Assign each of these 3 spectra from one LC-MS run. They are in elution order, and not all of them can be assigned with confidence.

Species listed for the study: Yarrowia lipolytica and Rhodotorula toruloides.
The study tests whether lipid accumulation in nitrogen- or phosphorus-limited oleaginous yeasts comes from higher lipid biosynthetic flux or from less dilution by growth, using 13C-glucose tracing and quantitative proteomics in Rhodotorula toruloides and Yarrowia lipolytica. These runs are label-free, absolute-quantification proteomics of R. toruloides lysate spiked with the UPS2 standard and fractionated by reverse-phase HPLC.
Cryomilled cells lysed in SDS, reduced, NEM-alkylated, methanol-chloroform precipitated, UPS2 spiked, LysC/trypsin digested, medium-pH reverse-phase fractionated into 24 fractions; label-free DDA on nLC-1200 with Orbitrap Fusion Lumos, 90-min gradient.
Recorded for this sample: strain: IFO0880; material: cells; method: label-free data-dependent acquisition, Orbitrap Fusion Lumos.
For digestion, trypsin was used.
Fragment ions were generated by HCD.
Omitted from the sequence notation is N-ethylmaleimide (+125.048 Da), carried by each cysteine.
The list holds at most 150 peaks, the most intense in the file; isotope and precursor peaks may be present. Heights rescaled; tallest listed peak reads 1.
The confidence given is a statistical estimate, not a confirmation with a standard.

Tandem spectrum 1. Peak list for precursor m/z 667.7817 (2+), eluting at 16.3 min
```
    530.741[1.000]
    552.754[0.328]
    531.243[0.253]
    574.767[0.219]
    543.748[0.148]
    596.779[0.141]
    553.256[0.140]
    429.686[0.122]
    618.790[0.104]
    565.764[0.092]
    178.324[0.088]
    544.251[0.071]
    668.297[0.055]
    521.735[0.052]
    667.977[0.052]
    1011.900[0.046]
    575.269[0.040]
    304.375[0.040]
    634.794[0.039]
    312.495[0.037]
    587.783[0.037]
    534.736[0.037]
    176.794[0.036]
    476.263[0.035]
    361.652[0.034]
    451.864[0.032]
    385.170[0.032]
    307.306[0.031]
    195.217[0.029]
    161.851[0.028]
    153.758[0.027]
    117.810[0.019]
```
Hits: none found
Observed mass: 1333.549 Da

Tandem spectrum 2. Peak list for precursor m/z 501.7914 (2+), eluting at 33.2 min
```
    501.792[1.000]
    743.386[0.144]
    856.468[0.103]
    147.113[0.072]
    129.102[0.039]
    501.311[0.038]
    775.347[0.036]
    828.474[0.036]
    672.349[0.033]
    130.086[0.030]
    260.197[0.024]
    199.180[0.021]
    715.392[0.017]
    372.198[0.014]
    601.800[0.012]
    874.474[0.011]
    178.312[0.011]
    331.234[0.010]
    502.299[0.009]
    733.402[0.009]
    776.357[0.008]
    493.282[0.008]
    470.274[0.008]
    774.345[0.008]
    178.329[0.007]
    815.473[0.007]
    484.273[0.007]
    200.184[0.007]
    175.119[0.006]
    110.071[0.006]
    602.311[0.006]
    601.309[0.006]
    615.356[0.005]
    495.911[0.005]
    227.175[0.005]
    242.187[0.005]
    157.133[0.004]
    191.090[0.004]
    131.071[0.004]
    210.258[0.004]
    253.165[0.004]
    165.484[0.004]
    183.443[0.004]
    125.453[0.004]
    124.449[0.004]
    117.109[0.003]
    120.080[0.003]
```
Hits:
1) LRAEMAALK (confidence 95%)
Molecular formula: C43H79N13O12S
Theoretical neutral mass: 1001.5692 Da
Error: -0.9 ppm
Share of listed intensity explained: 86%
Observed mass: 1001.568 Da
Order taken from the database: L1-E4
Fragment assignments:
y1: 147.113
y2: 260.197
y3: 331.234
b4: 470.274
b5: 601.309
b6: 672.349
b7: 743.386
b7^2+: 372.198
b8: 856.468
y1-H2O: 129.102
y1-NH3: 130.086
y2-H2O: 242.187
b2-NH3: 253.165
a7: 715.392
a8: 828.474
prec-NH3^2+: 493.282
prec^2+: 501.792

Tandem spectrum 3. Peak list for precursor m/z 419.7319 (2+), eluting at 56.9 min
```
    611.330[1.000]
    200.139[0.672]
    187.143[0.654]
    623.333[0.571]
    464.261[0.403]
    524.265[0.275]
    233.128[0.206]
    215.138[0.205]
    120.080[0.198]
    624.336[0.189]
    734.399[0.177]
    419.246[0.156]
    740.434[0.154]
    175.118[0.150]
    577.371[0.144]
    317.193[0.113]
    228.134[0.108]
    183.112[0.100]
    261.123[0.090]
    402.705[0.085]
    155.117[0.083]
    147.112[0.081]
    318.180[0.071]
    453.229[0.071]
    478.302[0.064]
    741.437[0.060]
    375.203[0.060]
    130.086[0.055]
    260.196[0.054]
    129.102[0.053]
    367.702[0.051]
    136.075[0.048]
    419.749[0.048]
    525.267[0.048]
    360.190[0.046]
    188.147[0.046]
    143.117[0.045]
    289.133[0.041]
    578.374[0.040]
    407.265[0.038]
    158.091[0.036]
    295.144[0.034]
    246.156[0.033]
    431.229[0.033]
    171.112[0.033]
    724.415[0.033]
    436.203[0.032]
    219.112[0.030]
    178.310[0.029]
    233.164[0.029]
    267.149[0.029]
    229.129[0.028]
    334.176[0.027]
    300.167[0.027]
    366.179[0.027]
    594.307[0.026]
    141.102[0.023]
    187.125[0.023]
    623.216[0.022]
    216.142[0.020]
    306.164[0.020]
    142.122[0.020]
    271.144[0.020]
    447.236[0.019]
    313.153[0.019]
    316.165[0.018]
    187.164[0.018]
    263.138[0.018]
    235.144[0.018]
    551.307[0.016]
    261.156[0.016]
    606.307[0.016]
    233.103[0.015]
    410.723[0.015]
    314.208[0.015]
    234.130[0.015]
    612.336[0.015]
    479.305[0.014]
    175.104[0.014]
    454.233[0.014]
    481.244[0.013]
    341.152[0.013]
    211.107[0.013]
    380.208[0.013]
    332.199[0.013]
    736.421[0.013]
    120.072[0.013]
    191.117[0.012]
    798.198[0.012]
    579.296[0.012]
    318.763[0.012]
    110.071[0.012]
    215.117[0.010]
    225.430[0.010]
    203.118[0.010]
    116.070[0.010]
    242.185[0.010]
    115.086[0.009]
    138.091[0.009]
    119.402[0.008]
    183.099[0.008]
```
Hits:
1) NLFFAAR (confidence 95%)
Molecular formula: C40H59N11O9
Theoretical neutral mass: 837.4497 Da
Error: -0.6 ppm
Share of listed intensity explained: 39%
Observed mass: 837.449 Da
Order taken from the database: none
Fragment assignments:
y1: 175.118
y2: 246.156
y3: 317.193
y4: 464.261
y5: 611.330
y5^2+: 306.164
y6: 724.415
b2: 228.134
b3: 375.203
y1-NH3: 158.091
y2-NH3: 229.129
y3-NH3: 300.167
y4-NH3: 447.236
y5-NH3: 594.307
b2-NH3: 211.107
a2: 200.139
prec-H2O^2+: 410.723
internal FA-CO: 191.117
internal FA: 219.112
internal FF-CO: 267.149
internal FF: 295.144
internal FFA: 366.179
imm. F: 120.080
y5 isotope: 612.336